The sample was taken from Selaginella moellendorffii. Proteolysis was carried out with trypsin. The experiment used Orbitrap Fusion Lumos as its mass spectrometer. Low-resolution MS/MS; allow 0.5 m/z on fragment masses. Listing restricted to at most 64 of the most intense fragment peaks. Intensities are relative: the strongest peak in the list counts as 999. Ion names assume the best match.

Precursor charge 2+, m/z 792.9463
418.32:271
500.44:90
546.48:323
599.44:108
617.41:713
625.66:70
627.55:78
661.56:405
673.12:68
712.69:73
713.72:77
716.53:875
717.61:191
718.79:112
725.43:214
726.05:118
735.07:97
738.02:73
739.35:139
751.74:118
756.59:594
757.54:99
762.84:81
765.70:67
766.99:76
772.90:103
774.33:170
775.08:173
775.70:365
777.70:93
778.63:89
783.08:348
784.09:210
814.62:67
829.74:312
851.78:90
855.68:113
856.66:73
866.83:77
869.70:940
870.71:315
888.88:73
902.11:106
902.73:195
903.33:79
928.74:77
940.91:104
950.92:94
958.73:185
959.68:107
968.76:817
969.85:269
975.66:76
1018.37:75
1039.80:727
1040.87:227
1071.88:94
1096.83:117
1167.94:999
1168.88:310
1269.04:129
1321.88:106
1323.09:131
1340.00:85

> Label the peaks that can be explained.
y4+ = 418.32, y6+ = 546.48, y7-H2O+ or a6+ = 599.44, y7+ = 617.41, b6+ = 627.55, y8+ = 716.53, y8+ M+1 = 717.61, b7+ = 756.59, b7+ M+1 = 757.54, y9+ = 829.74, b8+ = 869.70, b8+ M+1 = 870.71, y10+ = 958.73, y10+ M+1 = 959.68, b9+ = 968.76, b9+ M+1 = 969.85, b10+ = 1039.80, b10+ M+1 = 1040.87, y11+ = 1071.88, b11+ = 1096.83, b12+ = 1167.94, b12+ M+1 = 1168.88, b14-H2O+ = 1321.88, b14+ = 1340.00

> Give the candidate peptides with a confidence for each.
ITGEILEIVAGATAQV [confident, 99%]

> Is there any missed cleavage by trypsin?
No, none.

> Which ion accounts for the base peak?
The m/z 1167.94 peak is b12+, meaning the first 12 residues (ITGEILEIVAGA), charge 1+.